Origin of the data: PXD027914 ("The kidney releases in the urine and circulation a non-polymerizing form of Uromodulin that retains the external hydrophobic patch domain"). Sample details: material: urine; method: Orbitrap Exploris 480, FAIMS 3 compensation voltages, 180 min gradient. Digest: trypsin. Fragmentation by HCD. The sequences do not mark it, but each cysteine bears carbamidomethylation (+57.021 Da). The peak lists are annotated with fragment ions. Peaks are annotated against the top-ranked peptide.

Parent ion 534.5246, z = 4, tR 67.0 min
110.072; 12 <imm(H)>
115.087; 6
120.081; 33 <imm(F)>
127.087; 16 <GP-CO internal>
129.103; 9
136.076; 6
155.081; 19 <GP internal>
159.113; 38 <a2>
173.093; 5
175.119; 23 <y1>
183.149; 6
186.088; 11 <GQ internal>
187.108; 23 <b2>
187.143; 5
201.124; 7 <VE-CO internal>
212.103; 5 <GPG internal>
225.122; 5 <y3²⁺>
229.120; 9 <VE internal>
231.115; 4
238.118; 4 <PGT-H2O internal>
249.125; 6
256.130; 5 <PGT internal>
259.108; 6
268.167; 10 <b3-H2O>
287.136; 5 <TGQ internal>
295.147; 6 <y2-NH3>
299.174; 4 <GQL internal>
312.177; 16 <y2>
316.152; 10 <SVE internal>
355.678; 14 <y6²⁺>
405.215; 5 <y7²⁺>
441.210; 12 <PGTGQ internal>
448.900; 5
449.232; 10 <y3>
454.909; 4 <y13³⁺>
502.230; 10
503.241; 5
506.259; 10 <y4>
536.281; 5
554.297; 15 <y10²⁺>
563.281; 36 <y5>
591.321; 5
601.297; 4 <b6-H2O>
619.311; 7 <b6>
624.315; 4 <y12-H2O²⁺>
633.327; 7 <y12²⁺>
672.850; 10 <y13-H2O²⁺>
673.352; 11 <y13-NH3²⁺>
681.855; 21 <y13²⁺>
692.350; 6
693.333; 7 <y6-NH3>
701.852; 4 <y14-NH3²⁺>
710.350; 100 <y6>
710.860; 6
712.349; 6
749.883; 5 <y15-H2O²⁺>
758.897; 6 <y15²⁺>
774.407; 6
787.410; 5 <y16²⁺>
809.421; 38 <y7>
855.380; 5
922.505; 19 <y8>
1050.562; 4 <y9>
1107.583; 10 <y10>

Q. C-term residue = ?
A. R (arginine).

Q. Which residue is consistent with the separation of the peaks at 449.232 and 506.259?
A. The spacing of 57.027 matches glycine (G), whose residue mass is 57.021.

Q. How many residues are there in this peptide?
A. 21 residues long.

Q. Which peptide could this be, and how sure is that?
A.
- VSVEFGPGPGTGQLVFGGHHR (confidence 99%)

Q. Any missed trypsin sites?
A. None present.

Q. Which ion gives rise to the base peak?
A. m/z 710.350 = y6; the last 6 residues (FGGHHR), charge 1+.